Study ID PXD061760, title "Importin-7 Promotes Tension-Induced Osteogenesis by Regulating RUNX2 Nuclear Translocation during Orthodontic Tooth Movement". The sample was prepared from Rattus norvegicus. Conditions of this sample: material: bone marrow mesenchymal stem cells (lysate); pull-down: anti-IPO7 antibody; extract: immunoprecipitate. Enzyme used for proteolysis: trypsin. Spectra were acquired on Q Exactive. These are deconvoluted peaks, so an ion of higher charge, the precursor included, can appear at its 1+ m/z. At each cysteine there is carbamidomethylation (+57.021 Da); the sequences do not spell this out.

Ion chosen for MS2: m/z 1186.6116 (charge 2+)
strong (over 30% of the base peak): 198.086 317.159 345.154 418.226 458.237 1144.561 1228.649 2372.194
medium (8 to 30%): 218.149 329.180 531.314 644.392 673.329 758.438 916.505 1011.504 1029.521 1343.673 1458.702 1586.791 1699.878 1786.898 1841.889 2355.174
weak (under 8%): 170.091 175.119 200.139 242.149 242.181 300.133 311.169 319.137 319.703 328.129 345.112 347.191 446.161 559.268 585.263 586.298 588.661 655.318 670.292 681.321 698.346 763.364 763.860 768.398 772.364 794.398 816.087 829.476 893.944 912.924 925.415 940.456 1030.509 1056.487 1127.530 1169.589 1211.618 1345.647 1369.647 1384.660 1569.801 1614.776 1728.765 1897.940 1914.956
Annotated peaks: 218.149 [y2 +AK] | 347.191 [y3 +E] | 418.226 [y4 +A] | 531.314 [y5 +L] | 644.392 [y6 +L] | 758.438 [y7 +N] | 829.476 [y8 +A] | 916.505 [y9 +S] | 1228.649 [y12 +PSQ] | 1343.673 [y13 +D] | 1458.702 [y14 +D] | 1586.791 [y15 +K] | 1699.878 [y16 +L] | 1786.898 [y17 +S] | 1914.956 [y18 +Q] | 198.086 [b2 +(+26)-NG] | 345.154 [b3 +F] | 458.237 [b4 +I] | 586.298 [b5 +Q] | 673.329 [b6 +S] | 1029.521 [b9 +LKD] | 1144.561 [b10 +D] | 772.364 [b14++] | 1614.776 [b15 +A] | 1841.889 [b17 +NL] | 200.139 [y2-H2O] | 329.180 [y3-H2O] | 1211.618 [y12-NH3] | 1897.940 [y18-NH3] | 328.129 [b3-NH3] | 655.318 [b6-H2O] | 768.398 [b7-H2O] | 1127.530 [b10-NH3] | 763.364 [b14-H2O++] | 763.860 [b14-NH3++] | 912.924 [b17-NH3++] | 170.091 [a2] | 317.159 [a3] | 2372.194 [parent] | 242.149 [IQ internal] | 585.263 [PSQSAN internal]
Shortlist:
1) (+26)-NGFIQSLKDDPSQSANLLAEAK | fairly confident, 90%
PTMs: an acetaldehyde adduct on the N-terminus
Calculated mass: 2371.2020 Da
Explained intensity: 87%
Bond coverage: 17 of 21
Source protein: Immunoglobulin G-binding protein A (spa, P38507)
Taxon: Staphylococcus aureus
Neutral mass: 2371.209 Da